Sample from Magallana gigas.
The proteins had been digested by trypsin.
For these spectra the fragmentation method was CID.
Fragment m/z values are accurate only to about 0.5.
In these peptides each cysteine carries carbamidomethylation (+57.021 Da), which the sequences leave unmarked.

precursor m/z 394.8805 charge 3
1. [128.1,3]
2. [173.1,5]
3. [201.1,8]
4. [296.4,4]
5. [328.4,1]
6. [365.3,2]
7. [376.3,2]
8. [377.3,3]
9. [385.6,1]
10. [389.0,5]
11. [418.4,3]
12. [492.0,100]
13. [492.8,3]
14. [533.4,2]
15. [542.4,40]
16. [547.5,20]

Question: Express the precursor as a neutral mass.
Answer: Applying (m/z − 1.00728) × 3 yields 1181.620 Da.

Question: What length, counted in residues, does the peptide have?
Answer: The peptide is 9 residues long.

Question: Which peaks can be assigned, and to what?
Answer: 296.4 y4++, 492.0 y7++ +FED, 542.4 y8++ +T, 201.1 b2 +VT, 173.1 a2, 389.0 parent-H2O+++

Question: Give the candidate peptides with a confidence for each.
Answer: VTFEDLFRR
Reliability: almost certain, 98%

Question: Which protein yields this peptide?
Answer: 28S ribosomal protein S28, mitochondrial (A0A8W8NEB6), residues 66 to 74.

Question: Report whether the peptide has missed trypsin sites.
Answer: Missed cleavage count: 1; located after R8.

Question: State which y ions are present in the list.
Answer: y4, y7 and y8.

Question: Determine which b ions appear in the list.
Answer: b2.